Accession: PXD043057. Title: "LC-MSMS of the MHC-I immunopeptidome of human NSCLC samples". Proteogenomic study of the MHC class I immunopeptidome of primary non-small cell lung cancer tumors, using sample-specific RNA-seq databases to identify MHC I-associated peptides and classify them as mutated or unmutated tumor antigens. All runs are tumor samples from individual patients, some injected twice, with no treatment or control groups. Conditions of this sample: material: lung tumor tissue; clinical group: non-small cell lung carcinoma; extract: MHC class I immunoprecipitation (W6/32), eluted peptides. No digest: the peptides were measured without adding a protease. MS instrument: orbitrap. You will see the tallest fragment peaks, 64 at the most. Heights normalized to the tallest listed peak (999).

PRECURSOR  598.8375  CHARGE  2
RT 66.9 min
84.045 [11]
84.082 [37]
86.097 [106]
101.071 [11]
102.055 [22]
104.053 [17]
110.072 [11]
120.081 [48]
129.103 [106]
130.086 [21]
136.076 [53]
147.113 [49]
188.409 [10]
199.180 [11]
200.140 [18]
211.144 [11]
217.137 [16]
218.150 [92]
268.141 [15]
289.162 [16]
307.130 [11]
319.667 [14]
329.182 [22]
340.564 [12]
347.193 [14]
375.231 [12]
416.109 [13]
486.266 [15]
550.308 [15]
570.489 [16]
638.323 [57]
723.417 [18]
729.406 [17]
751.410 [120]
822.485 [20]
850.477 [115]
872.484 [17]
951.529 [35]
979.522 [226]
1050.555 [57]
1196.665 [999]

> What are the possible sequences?
1) [Gln->pyro-Glu]-QRLEQLVEAK, probability 0.99

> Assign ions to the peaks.
147.113 is y1; 218.150 is y2; 347.193 is y3; 268.141 is b2; 638.323 is b5; 319.667 is b5++; 751.410 is b6; 850.477 is b7; 979.522 is b8; 1050.555 is b9; 129.103 is y1-H2O; 130.086 is y1-NH3; 200.140 is y2-H2O; 329.182 is y3-H2O; 84.045 is a1; 723.417 is a6; 822.485 is a7; 951.529 is a8; 1196.665 is prec; 84.082 is immonium K-NH3; 86.097 is immonium L/I; 101.071 is immonium Q; 102.055 is immonium E

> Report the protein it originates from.
Ras association domain-containing protein 4 (RASSF4, Q9H2L5), residues 312 to 321.

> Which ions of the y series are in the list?
y1, y2 and y3.